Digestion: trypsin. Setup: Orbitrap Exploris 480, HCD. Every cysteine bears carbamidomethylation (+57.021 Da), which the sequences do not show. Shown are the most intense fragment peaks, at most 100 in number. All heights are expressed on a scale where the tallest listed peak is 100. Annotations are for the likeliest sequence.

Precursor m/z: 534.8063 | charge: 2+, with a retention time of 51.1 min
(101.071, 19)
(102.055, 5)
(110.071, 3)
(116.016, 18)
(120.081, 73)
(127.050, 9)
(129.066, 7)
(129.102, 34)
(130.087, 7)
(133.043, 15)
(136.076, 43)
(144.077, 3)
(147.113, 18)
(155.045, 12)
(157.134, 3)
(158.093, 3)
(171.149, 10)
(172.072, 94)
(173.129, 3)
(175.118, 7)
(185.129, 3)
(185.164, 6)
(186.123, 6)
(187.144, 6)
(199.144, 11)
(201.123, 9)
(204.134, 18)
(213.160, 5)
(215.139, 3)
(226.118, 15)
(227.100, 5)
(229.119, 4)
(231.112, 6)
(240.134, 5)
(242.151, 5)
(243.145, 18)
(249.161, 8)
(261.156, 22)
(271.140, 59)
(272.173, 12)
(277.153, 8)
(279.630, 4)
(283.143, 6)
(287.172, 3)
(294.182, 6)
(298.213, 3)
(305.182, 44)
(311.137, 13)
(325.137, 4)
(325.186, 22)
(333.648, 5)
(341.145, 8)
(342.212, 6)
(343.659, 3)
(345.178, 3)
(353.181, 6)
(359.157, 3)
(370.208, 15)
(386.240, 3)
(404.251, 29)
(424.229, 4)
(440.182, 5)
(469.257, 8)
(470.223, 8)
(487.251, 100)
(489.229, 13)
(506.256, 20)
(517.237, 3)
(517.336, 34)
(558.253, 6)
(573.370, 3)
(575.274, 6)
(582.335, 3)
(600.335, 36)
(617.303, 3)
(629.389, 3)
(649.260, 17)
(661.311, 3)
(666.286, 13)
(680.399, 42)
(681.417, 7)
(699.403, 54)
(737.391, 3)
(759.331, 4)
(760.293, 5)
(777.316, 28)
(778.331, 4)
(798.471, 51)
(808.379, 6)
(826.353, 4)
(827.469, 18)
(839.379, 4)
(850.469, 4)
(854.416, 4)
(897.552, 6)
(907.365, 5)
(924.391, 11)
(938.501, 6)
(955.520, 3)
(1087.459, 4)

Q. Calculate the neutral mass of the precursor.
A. Mass (neutral) 1067.598 Da, computed as (m/z − 1.00728) × 2.

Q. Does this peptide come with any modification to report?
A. The answer is no.

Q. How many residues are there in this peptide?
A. 10 amino acid residues.

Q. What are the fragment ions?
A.
- 102.055: E immonium
- 129.102: y1-H2O
- 130.087: y1-NH3
- 144.077: a2
- 147.113: y1
- 155.045: b2-NH3
- 172.072: b2
- 243.145: a3
- 261.156: y2
- 271.140: b3
- 298.213: internal VVV
- 341.145: internal PEN
- 342.212: a4
- 353.181: b4-NH3
- 370.208: b4
- 470.223: y4-NH3
- 487.251: y4
- 600.335: y5
- 699.403: y6
- 798.471: y7

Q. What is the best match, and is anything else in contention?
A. GNVVVLPENK
Confidence in the match: secure
Close rivals: nothing close
Probable second peptide in the scan: KESSGCQFYIVTGK (3+), giving y2 204.134, y3 305.182, b3 345.178, y4 404.251, b5 489.229, y5 517.336, b6 649.260, y6 680.399, b7 777.316, y7 827.469, b8 924.391, y8 955.520